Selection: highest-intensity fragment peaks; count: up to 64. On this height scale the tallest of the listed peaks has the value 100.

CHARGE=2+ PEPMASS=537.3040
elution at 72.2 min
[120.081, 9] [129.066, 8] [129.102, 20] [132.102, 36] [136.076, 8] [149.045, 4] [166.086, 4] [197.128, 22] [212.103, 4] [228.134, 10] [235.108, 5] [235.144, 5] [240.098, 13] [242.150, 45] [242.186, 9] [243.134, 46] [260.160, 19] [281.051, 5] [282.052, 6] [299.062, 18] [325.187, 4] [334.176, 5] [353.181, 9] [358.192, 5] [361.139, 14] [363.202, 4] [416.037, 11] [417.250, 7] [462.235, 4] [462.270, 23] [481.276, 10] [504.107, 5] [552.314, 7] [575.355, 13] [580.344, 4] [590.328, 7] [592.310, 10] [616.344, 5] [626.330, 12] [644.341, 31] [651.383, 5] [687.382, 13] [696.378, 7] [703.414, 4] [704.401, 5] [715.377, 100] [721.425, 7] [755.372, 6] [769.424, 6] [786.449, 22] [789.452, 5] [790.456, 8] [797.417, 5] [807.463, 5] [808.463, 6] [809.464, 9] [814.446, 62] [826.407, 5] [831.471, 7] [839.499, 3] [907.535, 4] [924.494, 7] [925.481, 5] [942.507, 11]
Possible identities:
- [-17.0265]-QQLKYAVQI (confidence 99%)
Mods: cyclisation to pyroglutamate on the N-terminus
Formula: C50H80N12O14
Calculated monoisotopic mass: 1072.5917 Da
Precursor mass error: +1.6 ppm
Backbone bonds with an ion: 7 of 8
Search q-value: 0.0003
From protein: Tyrosine-protein kinase JAK1 (JAK1, P23458)
Taxon: Homo sapiens
Precursor neutral mass: 1072.593 Da
Identified fragments: 715.377 -> b6 | 814.446 -> b7 | 243.134 -> y2-NH3 | 242.150 -> y2-H2O | 132.102 -> y1 | 644.341 -> b5 | 462.270 -> int(KYAV) | 786.449 -> a7 | 260.160 -> y2 | 240.098 -> b2 | 687.382 -> a6 | 626.330 -> b5-H2O | 942.507 -> b8 | 481.276 -> b4 | 228.134 -> int(VQ) | 242.186 -> int(LK) | 353.181 -> b3 | 136.076 -> Imm-Y | 721.425 -> y6 | 924.494 -> b8-H2O | 925.481 -> b8-NH3 | 334.176 -> int(YAV) | 704.401 -> y6-NH3 | 797.417 -> b7-NH3 | 358.192 -> b6^2 | 235.108 -> int(YA) | 616.344 -> a5 | 462.235 -> int(YAVQ) | 363.202 -> int(KYA) | 325.187 -> a3 | 212.103 -> a2

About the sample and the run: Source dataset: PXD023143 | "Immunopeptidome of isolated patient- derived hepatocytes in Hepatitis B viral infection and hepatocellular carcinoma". Sample species: Homo sapiens. Conditions of this sample: extract: HLA-I bound peptides (immunoprecipitation). Sample preparation did not include digestion with a protease. Instrument and fragmentation method: Orbitrap Fusion Lumos, HCD.